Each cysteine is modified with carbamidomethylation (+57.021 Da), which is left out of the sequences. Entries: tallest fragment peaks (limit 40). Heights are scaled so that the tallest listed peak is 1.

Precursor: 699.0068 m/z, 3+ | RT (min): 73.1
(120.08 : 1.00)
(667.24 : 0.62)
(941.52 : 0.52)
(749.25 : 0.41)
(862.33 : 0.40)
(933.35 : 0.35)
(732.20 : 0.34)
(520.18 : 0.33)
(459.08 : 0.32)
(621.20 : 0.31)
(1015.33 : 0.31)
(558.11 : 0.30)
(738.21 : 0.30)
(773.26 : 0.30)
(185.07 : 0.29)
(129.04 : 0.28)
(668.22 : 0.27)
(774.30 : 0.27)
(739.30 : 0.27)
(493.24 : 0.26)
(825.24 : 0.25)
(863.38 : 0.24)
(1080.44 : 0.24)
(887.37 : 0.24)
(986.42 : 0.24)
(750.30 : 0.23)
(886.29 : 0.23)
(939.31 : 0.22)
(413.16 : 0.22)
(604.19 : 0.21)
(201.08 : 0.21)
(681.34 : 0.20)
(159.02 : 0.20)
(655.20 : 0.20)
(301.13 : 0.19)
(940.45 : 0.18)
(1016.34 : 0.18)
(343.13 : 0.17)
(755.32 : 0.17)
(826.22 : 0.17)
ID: VTCPDAELEFAIQQSTTGK - near certain
Modified residues: only the fixed ones | Molecular formula: C89H143N23O33S | Calculated monoisotopic mass: 2093.9939 Da | Mass error: +2.2 ppm | Matched intensity: 52% | Source protein: FERM domain-containing protein (A0A913X903) | Location: 9-27 | Taxon: Exaiptasia diaphana | Precursor neutral mass: 2093.999 Da | Order not shown by the fragments: V1-T2, C3-E7, S15-K19
Fragment matches: imm. F 120.08, y1-H2O 129.04, b2 201.08, y5 493.24, y6-NH3 604.19, y6 621.20, y7-NH3 732.20, b13²⁺ 738.21, y7 749.25, y7+i 750.30, b7 773.26, y8 862.33, y8+i 863.38, b8 886.29, y9 933.35, y17-NH3²⁺ or y17-H2O²⁺ 939.31, b9 1015.33, b9+i 1016.34, y10 1080.44

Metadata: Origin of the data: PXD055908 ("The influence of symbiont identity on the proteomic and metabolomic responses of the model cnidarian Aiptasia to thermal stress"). Species of origin: Exaiptasia diaphana. Experimental condition: material: host tissue fraction (symbionts removed). Cleaved with trypsin. MS instrument: Orbitrap Fusion Lumos | fragmentation: HCD. Expect fragment mass errors of up to 0.5 m/z.